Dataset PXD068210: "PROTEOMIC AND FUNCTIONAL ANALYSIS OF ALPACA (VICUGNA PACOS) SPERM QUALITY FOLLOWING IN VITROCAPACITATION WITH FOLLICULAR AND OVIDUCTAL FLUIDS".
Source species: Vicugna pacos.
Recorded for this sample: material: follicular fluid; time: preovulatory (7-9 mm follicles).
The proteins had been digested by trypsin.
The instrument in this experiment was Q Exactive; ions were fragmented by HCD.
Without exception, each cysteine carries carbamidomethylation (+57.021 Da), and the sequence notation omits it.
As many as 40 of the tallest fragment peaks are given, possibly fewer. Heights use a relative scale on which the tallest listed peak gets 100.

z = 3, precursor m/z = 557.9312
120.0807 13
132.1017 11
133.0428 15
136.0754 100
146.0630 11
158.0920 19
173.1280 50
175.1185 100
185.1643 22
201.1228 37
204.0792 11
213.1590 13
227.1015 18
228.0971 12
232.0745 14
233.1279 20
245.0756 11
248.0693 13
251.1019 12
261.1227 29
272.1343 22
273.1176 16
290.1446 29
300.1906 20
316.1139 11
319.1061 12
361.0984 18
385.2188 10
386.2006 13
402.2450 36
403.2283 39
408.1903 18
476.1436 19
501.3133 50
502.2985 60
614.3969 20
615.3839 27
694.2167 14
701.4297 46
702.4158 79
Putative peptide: MSCAEDYLSLVLN[+0.9840]R
Certainty: likely, 75%
Other contenders: MSCAEDYLSLVLNR with an M+1 precursor (unlikely, 25%)
Deamidation and a 13C precursor both add about 1 Da.
Species: Vicugna pacos
Interpreted peaks for the first candidate:
133.0428 Imm-C(cam)
136.0754 Imm-Y
158.0920 y1-NH3
173.1280 int LS-CO
175.1185 y1
185.1643 int LV-CO
201.1228 int LS
204.0792 int CA-CO
213.1590 int LV
232.0745 int CA
245.0756 int ED
248.0693 int SC
272.1343 y2-H2O
273.1176 y2-NH3
290.1446 y2
300.1906 int SLV
316.1139 int AED
319.1061 int SCA
361.0984 b3-H2O
385.2188 y3-H2O
386.2006 y3-NH3
403.2283 y3
476.1436 int CAED
502.2985 y4
615.3839 y5
694.2167 b6
702.4158 y6